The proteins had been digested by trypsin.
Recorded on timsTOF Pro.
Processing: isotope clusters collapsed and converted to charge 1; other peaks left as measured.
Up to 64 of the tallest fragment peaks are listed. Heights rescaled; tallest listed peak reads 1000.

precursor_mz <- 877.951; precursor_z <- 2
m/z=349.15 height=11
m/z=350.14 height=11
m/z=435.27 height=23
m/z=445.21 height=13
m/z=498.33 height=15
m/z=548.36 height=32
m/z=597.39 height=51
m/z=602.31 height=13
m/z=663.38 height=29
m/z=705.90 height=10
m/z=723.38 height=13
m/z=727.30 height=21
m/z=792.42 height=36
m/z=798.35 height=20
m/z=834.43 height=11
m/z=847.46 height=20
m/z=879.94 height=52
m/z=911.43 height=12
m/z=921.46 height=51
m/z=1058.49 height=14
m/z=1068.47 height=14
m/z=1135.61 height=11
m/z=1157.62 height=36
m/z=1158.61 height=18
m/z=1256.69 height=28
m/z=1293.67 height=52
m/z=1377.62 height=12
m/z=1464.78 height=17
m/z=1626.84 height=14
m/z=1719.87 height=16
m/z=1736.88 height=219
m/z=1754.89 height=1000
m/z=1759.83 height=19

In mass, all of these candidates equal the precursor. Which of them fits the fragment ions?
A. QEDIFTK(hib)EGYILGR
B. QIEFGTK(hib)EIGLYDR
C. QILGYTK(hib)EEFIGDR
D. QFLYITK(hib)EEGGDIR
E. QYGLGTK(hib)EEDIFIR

Answer: E
Ion types: b and y; matched: 1 for A, 1 for B, 1 for C, 2 for D and 10 for E.

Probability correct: 0.90
Peak annotations: 349.15: b(3), 435.27: y(3), 445.21: b(4)-NH3, 548.36: y(4), 663.38: y(5), 723.38: y(12)-H2O 2+, 792.42: y(6), 834.43: b(7), 921.46: y(7), 1135.61: y(8), 1293.67: y(10), 1626.84: y(13), 1754.89: precursor